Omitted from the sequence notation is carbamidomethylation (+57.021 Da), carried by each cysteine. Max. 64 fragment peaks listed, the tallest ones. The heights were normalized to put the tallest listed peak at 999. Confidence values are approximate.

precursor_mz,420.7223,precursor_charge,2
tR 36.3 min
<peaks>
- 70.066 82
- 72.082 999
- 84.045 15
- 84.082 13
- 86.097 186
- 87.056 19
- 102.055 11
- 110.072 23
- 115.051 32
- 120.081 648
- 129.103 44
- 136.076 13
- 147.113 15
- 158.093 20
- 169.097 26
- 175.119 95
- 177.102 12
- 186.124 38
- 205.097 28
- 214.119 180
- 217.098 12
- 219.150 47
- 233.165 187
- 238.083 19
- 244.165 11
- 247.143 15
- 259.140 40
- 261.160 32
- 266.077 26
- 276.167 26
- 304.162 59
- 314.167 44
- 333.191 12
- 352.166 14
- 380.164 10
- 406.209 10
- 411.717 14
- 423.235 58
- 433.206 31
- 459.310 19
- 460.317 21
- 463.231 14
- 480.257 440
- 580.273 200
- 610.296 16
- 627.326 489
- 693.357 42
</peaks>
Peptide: GGVFGFTR
Confidence: 99%
PTMs: none | Theoretical neutral mass: 839.4290 Da | Error: +1.3 ppm | Explained intensity: 76% | Protein's organism: Photorhabdus laumondii | Precursor neutral mass: 839.430 Da | Stretches of unproven order: none
Marked peaks: 175.119 (y(1)), 276.167 (y(2)), 423.235 (y(3)), 480.257 (y(4)), 627.326 (y(5)), 314.167 (y(5)^2+), 115.051 (b(2)), 214.119 (b(3)), 158.093 (y(1)-NH3), 259.140 (y(2)-NH3), 406.209 (y(3)-NH3), 463.231 (y(4)-NH3), 610.296 (y(5)-NH3), 87.056 (a(2)), 186.124 (a(3)), 411.717 (p-H2O^2+), 177.102 (int. FG-CO), 205.097 (int. FG), 219.150 (int. VF-CO), 247.143 (int. VF), 304.162 (int. GVF), 352.166 (int. FGF), 72.082 (Imm-V), 120.081 (Imm-F)

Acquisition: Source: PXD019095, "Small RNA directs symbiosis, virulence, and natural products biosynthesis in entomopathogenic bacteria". Species of origin: Photorhabdus laumondii. Cell pellets lysed in deoxycholate buffer, reduced with TCEP, alkylated with chloroacetamide, trypsin digested, desalted on C18 spin columns; nanoLC C18 30 min gradient on Q Exactive Plus, label-free quantification. For digestion, trypsin was used.